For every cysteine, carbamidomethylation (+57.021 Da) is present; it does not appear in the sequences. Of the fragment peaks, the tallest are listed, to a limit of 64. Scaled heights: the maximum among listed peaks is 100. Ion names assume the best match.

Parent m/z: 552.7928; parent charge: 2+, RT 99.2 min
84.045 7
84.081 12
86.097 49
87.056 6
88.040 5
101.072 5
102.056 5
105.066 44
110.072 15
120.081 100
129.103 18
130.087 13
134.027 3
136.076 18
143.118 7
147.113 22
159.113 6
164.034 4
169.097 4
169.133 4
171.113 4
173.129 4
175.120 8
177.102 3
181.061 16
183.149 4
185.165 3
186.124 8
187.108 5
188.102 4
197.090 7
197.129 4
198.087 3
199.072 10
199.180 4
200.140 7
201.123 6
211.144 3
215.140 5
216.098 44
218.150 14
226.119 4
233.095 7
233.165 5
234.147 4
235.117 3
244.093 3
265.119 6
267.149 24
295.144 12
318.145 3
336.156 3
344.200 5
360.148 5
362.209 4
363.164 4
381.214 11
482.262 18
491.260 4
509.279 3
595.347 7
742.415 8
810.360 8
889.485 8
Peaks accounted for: 84.045 -> imm. Q-NH3, 84.081 -> imm. K-NH3, 86.097 -> imm. L/I, 101.072 -> imm. Q, 120.081 -> imm. F, 129.103 -> y1-H2O, 130.087 -> y1-NH3, 136.076 -> imm. Y, 147.113 -> y1, 188.102 -> a2, 197.129 -> int IT-H2O, 198.087 -> b2-H2O, 199.072 -> b2-NH3, 200.140 -> y2-H2O, 201.123 -> y2-NH3, 215.140 -> int IT, 216.098 -> b2, 218.150 -> y2, 265.119 -> int TY, 267.149 -> int FF-CO, 295.144 -> int FF, 318.145 -> int TYA-H2O, 336.156 -> int TYA, 344.200 -> int FIT-H2O, 362.209 -> int FIT, 363.164 -> b3, 381.214 -> y3, 482.262 -> y4, 509.279 -> y8(2+), 595.347 -> y5, 742.415 -> y6, 889.485 -> y7
Ranking:
  SQFFITYAK (confidence 99%)
Mods: none
Calculated monoisotopic mass: 1103.5651 Da
Source protein: Peptidyl-prolyl cis-trans isomerase 10 (cyn-10, P52017)
Location: 99-107
Protein's organism: Caenorhabditis elegans
Observed mass: 1103.571 Da
Residues whose order the peaks leave open: none

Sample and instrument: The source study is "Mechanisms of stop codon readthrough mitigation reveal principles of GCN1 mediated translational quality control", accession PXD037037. Species in the dataset: Caenorhabditis elegans and Homo sapiens. Cleaved with trypsin. Fragmentation was carried out by HCD, with Q Exactive HF as the instrument.